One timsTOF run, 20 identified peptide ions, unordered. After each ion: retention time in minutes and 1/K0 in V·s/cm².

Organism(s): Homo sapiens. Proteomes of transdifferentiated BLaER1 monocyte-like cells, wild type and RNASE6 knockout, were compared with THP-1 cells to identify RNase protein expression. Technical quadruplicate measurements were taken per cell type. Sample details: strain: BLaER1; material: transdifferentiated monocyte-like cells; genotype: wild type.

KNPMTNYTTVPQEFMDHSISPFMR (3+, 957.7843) RT 79.2 min; 1/K0 = 1.017
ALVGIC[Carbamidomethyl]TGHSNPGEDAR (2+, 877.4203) RT 26.0 min; 1/K0 = 1.120
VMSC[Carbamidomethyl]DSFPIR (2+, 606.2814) RT 44.4 min; 1/K0 = 0.899
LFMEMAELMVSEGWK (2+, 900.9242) RT 92.3 min; 1/K0 = 1.100
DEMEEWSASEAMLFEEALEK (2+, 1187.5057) RT 92.9 min; 1/K0 = 1.240
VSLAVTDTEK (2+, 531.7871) RT 7.3 min; 1/K0 = 0.866
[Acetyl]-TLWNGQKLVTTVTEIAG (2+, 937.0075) RT 91.1 min; 1/K0 = 1.132
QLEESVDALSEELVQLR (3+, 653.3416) RT 86.3 min; 1/K0 = 0.935
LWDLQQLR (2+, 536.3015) RT 65.8 min; 1/K0 = 0.857
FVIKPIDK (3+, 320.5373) RT 27.4 min; 1/K0 = 0.713
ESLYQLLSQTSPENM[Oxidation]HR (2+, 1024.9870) RT 70.5 min; 1/K0 = 1.216
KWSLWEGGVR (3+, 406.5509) RT 49.1 min; 1/K0 = 0.713
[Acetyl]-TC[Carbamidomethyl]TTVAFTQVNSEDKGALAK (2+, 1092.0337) RT 48.9 min; 1/K0 = 1.343
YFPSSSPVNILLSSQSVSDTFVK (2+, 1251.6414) RT 88.1 min; 1/K0 = 1.314
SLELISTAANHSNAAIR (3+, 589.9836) RT 46.5 min; 1/K0 = 0.885
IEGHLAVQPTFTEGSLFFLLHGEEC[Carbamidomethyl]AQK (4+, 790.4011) RT 84.6 min; 1/K0 = 1.036
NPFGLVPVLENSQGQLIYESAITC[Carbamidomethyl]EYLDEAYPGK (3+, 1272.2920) RT 93.6 min; 1/K0 = 1.154
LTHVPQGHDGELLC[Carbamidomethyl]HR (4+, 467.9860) RT 16.9 min; 1/K0 = 0.783
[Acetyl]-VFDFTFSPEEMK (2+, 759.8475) RT 90.9 min; 1/K0 = 0.988
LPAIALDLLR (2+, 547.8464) RT 84.0 min; 1/K0 = 0.879